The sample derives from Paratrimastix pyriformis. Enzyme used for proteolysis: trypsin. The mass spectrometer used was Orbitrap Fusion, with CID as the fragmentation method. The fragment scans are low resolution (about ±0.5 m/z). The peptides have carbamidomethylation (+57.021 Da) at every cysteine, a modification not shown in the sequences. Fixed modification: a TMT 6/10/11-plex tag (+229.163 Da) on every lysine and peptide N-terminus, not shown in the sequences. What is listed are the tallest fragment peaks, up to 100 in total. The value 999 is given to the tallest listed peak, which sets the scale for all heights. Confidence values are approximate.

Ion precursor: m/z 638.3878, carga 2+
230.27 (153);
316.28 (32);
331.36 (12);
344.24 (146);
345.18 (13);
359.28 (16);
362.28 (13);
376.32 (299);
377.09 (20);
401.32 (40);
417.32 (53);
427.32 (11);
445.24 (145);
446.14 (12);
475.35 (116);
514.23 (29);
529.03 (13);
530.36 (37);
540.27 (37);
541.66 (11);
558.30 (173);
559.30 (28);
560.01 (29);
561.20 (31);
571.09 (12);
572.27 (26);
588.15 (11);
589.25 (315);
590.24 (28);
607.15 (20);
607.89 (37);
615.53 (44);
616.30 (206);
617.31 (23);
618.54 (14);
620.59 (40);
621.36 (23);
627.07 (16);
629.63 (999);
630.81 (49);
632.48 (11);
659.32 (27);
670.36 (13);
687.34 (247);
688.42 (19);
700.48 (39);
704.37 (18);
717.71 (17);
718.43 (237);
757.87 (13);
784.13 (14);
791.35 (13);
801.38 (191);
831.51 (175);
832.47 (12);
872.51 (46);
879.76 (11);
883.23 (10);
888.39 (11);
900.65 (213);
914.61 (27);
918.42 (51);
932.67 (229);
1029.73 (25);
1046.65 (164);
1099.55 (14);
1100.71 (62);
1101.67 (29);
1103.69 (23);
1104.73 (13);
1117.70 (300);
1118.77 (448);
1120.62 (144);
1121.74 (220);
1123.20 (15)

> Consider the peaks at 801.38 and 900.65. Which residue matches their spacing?
The separation is 99.27, consistent with valine (V) at residue mass 99.07.

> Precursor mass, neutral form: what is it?
1274.761 Da, obtained as 2 × (m/z − 1.00728).

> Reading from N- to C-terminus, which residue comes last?
Residue: lysine (K).

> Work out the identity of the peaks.
- 316.28: a1
- 344.24: b1
- 376.32: y1
- 417.32: a2
- 445.24: b2
- 446.14: b2 13C
- 475.35: y2
- 530.36: a3
- 540.27: b3-H2O
- 558.30: b3
- 559.30: b3 13C
- 572.27: y3-NH3
- 589.25: y3
- 590.24: y3 13C
- 629.63: prec-H2O(2+)
- 659.32: a4
- 687.34: b4
- 688.42: b4 13C
- 700.48: y4-H2O
- 718.43: y4
- 801.38: b5
- 831.51: y5
- 832.47: y5 13C
- 872.51: a6
- 900.65: b6
- 914.61: y6-H2O
- 932.67: y6

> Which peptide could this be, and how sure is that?
NTLENVK 99%

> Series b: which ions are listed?
b1, b2, b3, b4, b5 and b6.

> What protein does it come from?
Rho family small GTPase (PAPYR_1929, A0ABQ8URM4), residues 88 to 94.

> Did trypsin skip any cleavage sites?
Count: 0.

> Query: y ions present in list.
y1, y2, y3, y4, y5 and y6.